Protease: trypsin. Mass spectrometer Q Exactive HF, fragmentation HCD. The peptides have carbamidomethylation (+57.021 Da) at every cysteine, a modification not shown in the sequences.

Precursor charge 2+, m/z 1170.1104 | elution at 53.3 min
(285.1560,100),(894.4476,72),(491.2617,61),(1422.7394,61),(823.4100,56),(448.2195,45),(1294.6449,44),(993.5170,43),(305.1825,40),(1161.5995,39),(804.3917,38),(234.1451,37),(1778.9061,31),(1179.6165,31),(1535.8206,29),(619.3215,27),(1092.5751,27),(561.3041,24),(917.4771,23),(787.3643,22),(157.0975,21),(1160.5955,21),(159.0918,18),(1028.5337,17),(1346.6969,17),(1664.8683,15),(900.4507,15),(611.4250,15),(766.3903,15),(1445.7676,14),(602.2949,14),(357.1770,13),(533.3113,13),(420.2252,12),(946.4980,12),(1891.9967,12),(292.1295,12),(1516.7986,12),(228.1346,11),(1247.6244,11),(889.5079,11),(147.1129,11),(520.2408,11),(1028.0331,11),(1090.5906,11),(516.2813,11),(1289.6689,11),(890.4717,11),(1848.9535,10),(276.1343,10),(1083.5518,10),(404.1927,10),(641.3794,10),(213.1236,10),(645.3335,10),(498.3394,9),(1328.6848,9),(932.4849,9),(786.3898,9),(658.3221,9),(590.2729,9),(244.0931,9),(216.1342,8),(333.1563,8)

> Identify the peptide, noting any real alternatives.
GVQYLNEIKDSVVAGFQWASK
Estimated probability: 99%

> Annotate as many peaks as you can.
147.1129 y1, 234.1451 y2, 305.1825 y3, 491.2617 y4, 619.3215 y5, 766.3903 y6, 823.4100 y7, 894.4476 y8, 993.5170 y9, 1092.5751 y10, 1179.6165 y11, 1294.6449 y12, 1422.7394 y13, 1535.8206 y14, 1664.8683 y15, 1778.9061 y16, 1891.9967 y17, 946.4980 y17^2, 1028.0331 y18^2, 157.0975 b2, 285.1560 b3, 448.2195 b4, 561.3041 b5, 804.3917 b7, 917.4771 b8, 1160.5955 b10, 1247.6244 b11, 1346.6969 b12, 1445.7676 b13, 1516.7986 b14, 1848.9535 b17, 216.1342 y2-H2O, 602.2949 y5-NH3, 1083.5518 y19-NH3^2, 658.3221 b6-NH3, 787.3643 b7-NH3, 900.4507 b8-NH3, 1028.5337 b9-NH3, 1328.6848 b12-H2O, 420.2252 a4, 533.3113 a5, 1161.5995 prec-NH3^2, 228.1346 VQ internal, 244.0931 NE internal, 276.1343 FQ internal, 292.1295 QY internal, 333.1563 GFQ internal, 357.1770 LNE internal, 404.1927 AGFQ internal, 520.2408 YLNE internal, 159.0918 Imm-W

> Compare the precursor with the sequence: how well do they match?
The deviation from the calculated m/z of 1170.1051 is +4.5 ppm.

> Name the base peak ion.
The signal at m/z 285.1560 corresponds to b3, namely the first 3 residues (GVQ), charge 1+.

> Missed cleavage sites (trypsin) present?
Total missed: 1 (after K9).

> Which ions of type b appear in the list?
b2, b3, b4, b5, b7, b8, b10, b11, b12, b13, b14 and b17.